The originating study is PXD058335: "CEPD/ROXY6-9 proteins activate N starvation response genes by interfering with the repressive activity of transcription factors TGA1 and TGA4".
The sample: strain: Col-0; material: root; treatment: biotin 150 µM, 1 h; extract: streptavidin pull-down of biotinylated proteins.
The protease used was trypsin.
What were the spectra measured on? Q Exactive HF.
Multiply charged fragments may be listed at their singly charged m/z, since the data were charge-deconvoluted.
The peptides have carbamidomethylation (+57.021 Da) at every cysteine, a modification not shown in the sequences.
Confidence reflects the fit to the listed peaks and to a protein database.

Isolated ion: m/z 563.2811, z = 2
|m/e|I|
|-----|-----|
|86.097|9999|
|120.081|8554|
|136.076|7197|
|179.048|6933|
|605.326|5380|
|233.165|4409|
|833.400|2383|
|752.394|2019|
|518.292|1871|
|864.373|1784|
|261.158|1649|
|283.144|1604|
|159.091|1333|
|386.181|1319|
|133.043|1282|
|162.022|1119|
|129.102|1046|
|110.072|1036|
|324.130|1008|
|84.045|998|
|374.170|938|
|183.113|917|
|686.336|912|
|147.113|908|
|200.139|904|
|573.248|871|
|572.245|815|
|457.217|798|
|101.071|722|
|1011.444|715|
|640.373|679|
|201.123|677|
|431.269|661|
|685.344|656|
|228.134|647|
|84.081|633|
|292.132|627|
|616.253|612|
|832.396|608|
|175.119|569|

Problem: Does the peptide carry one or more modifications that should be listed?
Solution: Yes. On the peptide: cyclisation to pyroglutamate on the N-terminus.

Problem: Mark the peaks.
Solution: 147.113 is y1, 518.292 is y5, 605.326 is y6, 752.394 is y7, 374.170 is b3, 129.102 is y1-H2O, 84.045 is a1, 183.113 is a2, 200.139 is internal NL-CO, 228.134 is internal NL, 84.081 is imm. K-NH3, 86.097 is imm. L/I, 101.071 is imm. Q, 120.081 is imm. F, 136.076 is imm. Y

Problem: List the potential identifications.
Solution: (pyro)-QVYFSSGNLK
Match confidence: very strong, 99%
Competing matches: none in contention

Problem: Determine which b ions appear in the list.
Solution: b3.